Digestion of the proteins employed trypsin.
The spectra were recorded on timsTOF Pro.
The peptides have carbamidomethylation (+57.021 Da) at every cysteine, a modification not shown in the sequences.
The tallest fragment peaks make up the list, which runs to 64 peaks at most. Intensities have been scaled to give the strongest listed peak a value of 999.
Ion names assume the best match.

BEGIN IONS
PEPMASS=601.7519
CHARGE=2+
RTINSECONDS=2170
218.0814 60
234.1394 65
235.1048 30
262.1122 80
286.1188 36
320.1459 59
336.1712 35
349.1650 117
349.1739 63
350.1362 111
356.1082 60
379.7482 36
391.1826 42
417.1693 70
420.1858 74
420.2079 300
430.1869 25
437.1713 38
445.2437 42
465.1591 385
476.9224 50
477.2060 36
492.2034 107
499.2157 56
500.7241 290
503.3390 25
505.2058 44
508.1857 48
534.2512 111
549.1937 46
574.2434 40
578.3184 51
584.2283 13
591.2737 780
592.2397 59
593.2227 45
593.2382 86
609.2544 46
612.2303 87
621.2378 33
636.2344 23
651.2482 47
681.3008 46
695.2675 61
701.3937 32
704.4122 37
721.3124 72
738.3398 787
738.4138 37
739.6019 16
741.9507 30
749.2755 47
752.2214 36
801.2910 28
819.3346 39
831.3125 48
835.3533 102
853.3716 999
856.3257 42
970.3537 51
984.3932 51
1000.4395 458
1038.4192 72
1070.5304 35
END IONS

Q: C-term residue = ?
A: K (lysine).

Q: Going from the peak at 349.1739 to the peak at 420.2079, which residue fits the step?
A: The gap equals 71.0340 and corresponds to alanine (A), which has a residue mass of 71.0371.

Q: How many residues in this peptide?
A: It contains 11 residues.

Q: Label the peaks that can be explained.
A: y3 = 349.1739, b3 = 350.1362, y4 = 420.2079, b4 = 465.1591, y9-NH3++ = 492.2034, y9++ = 500.7241, y5 = 534.2512, y6-NH3 = 574.2434, y6 = 591.2737, p-NH3++ = 593.2382, b5 = 612.2303, b6-H2O = 651.2482, y7-NH3 = 721.3124, y7 = 738.3398, y8-H2O = 835.3533, y8 = 853.3716, y9 = 1000.4395

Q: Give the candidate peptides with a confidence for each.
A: SDFDFGNADSK
Probability correct: 0.99

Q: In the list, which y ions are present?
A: y3, y4, y5, y6, y7, y8 and y9.

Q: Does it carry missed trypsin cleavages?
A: Zero.